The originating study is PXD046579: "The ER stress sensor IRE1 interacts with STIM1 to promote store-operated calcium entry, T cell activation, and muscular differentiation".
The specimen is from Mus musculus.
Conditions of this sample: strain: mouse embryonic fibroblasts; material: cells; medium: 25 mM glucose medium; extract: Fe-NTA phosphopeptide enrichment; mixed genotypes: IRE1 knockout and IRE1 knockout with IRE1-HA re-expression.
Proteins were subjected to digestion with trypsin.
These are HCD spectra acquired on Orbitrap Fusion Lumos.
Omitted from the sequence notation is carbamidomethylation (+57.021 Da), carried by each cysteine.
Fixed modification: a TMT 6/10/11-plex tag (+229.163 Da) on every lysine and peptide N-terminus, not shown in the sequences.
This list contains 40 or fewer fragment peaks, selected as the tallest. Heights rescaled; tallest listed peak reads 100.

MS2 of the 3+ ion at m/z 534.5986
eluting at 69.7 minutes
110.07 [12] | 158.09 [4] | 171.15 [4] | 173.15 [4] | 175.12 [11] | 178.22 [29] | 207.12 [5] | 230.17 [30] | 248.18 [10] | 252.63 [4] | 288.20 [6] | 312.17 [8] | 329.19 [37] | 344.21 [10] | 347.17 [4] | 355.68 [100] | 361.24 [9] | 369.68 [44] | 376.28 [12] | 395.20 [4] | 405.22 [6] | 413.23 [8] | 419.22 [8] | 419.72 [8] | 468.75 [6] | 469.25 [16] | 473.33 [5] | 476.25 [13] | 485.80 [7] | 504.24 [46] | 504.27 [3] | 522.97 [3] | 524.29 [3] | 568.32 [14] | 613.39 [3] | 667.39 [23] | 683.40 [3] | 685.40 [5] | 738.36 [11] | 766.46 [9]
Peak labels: 175.12 y1 +R; 329.19 y3 +PG; 344.21 b1 +N; 504.24 b2 +C; 738.36 b4 +PH; 369.68 b4^2; 419.22 b5^2 +V; 468.75 b6^2 +V; 158.09 y1-NH3; 312.17 y3-NH3; 469.25 y5-H3PO4; 568.32 y6-H3PO4; 667.39 y7-H3PO4; 766.46 y8-H3PO4; 476.25 a2; 110.07 immonium H; 230.17 cleaved tag; 419.72 b5^2 M+1
Leading candidate: NCPHVVVGT[Phospho]PGR (confidence 0.99)
Mods: phosphorylation on T9
Chemical formula: C62[13C]4H110N20[15N]O21PS
Precursor error: -0.5 ppm
Explained intensity: 56%
Bonds covered: 7 of 11
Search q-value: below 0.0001
Protein's organism: Mus musculus
Measured neutral mass: 1600.774 Da